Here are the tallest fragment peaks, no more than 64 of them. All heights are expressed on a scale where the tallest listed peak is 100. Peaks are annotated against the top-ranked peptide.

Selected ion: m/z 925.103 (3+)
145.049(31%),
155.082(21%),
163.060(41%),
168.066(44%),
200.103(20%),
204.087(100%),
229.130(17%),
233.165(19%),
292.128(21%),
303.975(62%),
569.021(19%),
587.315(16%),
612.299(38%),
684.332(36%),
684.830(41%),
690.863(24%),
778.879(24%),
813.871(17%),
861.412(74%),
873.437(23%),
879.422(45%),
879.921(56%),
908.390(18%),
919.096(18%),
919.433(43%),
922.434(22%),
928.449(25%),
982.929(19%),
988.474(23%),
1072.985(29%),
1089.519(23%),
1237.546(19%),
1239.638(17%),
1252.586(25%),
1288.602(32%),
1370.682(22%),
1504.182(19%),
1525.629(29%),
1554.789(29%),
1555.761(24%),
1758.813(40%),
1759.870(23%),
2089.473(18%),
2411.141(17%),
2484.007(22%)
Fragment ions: y8+ at 873.44, y9+ +D at 988.47, y10+ +T at 1089.52, y11+ +Y at 1252.59, y15++ at 813.87, y19++ at 1072.99, b2+ +QA at 200.10, y18-NH3++ at 982.93, b6-NH3+ at 612.30, b12-NH3+ at 1288.60, prec-H2O+++ at 919.10, prec-NH3+++ at 919.43
Top hit: QATTNIYQVQTGSEYTDTSNHSSLK 90%
Calculated mass: 2772.2838 Da
Share of listed intensity explained: 23%
Bonds covered: 7 of 24
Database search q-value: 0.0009
Protein: GIT ArfGAP 2 (GIT2, E1BI41)
Species: Bos taurus
Neutral mass: 2772.287 Da
Residues whose order the peaks leave open: Q1-A2, T3-I6, Y7-Q10, T11-E14, T18-K25

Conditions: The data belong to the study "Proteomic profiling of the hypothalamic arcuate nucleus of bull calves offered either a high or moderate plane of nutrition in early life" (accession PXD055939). Organism(s): Bos taurus. Recorded for this sample: material: hypothalamic arcuate nucleus. Enzyme used for proteolysis: trypsin. These are HCD spectra acquired on Q Exactive HF.